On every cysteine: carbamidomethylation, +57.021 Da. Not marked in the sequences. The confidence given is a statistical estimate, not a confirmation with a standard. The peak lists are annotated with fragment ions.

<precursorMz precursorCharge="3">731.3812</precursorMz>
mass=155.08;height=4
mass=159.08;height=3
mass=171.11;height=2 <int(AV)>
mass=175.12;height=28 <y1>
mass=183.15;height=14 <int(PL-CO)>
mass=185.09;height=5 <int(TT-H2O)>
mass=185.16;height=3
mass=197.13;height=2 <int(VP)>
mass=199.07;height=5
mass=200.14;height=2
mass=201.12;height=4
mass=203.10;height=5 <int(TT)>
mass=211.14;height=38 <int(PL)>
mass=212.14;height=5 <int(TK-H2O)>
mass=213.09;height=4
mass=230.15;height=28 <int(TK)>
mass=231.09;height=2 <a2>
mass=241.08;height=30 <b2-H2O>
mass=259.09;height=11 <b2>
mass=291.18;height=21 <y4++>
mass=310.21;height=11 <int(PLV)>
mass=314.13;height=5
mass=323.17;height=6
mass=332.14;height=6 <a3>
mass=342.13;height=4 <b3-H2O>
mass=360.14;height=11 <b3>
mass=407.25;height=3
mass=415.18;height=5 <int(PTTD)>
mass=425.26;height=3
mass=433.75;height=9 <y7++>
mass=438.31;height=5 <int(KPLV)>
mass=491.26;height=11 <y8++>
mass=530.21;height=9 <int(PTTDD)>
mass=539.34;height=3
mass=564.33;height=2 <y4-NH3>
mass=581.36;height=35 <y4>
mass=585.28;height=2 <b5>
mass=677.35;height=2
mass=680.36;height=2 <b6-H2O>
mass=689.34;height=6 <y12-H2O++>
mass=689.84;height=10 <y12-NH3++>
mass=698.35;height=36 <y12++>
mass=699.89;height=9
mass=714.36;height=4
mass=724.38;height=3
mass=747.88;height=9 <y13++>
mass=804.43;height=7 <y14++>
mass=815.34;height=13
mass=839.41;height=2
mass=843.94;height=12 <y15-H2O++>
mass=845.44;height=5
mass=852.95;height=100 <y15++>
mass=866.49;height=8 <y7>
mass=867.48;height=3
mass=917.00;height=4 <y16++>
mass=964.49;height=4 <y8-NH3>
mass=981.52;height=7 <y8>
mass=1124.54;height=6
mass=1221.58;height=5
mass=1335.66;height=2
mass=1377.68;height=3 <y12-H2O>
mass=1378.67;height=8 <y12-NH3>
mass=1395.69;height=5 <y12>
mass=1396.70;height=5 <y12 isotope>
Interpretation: (ac)-SETKPLVPTTDDAVDHLRR (prob. 0.99)
Modified residues: acetylation on the N-terminus; Formula: C93H154N28O33; Monoisotopic mass: 2191.1233 Da; Mass error: -0.7 ppm; Share of listed intensity explained: 84%; Cleavages seen: 10 of 18; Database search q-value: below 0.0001; Source protein: Uncharacterized protein (PTTT1_LOCUS27107, A0A8J9X4R0); Residues the ladder does not order: S1-E2, P8-D11, A13-D15, H16-R18

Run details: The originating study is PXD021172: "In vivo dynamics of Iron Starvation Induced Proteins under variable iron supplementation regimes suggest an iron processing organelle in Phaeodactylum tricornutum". Derived from Phaeodactylum tricornutum. The study follows the in vivo localisation of fluorescently tagged iron starvation induced proteins in the diatom Phaeodactylum tricornutum under different iron sources and iron status. A global proteomic analysis compared iron-deficient cells with iron-deficient cells exposed to the siderophore-analogue gallium-desferrichrome (Ga(III)-DFCH) to identify cellular responses to siderophores. Sample details: material: cells. The protease here was trypsin. Spectra were acquired on Q Exactive Plus.